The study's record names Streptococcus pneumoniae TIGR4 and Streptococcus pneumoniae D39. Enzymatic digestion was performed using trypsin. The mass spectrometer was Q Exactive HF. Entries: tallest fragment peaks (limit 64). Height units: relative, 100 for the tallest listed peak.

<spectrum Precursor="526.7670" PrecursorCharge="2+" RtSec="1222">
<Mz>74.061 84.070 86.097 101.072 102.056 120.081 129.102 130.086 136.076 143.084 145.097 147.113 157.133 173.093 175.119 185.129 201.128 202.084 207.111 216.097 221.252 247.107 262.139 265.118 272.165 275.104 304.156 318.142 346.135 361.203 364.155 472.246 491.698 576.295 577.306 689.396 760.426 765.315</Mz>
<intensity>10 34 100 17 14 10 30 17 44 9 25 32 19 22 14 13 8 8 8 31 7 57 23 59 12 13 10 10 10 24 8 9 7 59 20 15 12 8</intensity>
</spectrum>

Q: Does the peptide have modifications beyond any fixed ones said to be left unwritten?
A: None to report.

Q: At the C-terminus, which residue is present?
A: Lysine, K.

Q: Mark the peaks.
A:
147.113,y1 +K
262.139,y2 +D
361.203,y3 +V
576.295,y5 +SQ
689.396,y6 +L
760.426,y7 +A
364.155,b3 +EYA
129.102,y1-H2O
130.086,y1-NH3
472.246,y4-NH3
275.104,b2-H2O
346.135,b3-H2O
102.056,a1
265.118,a2
157.133,int. AL-CO
185.129,int. AL
216.097,int. SQ
86.097,immonium L/I
101.072,immonium Q
136.076,immonium Y

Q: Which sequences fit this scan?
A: EYALSQVDK
Certainty: 99%

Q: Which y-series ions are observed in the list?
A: y1, y2, y3, y5, y6 and y7.